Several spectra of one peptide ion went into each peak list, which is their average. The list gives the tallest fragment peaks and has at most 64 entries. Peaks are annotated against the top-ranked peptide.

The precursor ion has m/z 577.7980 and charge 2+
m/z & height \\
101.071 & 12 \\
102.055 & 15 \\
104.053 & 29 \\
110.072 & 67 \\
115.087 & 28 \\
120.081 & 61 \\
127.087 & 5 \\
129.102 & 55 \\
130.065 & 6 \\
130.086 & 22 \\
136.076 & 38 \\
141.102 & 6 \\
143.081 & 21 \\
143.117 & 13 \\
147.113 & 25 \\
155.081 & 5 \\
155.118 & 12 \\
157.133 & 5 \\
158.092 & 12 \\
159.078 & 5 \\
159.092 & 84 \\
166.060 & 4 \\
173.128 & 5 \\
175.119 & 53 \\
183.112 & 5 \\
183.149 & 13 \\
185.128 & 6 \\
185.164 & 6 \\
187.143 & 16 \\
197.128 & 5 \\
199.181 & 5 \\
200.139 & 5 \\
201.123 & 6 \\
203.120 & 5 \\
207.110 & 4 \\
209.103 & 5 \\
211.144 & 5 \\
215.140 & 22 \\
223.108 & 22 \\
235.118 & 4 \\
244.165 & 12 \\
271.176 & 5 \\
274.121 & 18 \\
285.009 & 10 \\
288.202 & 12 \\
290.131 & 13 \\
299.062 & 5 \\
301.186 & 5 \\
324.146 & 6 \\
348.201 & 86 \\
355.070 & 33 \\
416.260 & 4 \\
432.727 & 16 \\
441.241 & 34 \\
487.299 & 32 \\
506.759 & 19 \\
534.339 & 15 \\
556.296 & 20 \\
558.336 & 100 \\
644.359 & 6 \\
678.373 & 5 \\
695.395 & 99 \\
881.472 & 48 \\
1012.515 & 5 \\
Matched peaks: 558.336 (y5), 695.395 (y6), 348.201 (y6++), 159.092 (W immonium), 110.072 (H immonium), 175.119 (y1), 881.472 (y7), 441.241 (y7++), 487.299 (y4), 104.053 (M immonium), 115.087 (a1), 143.081 (b1), 506.759 (y8++), 274.121 (b2), 432.727 (y7-NH3++), 290.131 (b4-H2O++), 101.071 (Q immonium), 288.202 (y2), 158.092 (y1-NH3), 324.146 (internal-WH), 209.103 (internal-HA), 678.373 (y6-NH3), 1012.515 (y8), 271.176 (y2-NH3), 416.260 (y3)
Best match: [+43.0058]-VMWHAAQIR
Reliability: high
Modifications: carbamylation on the N-terminus
Chemical formula: C51H79N17O12S
Monoisotopic mass: 1153.5815 Da
Matched intensity: 61%
Bonds covered: 8 of 8
Source protein: Glutathione reductase (gor, P06715)
Location: 52-60
Order not shown by the fragments: none

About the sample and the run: organism=Escherichia coli. Frag. method: HCD.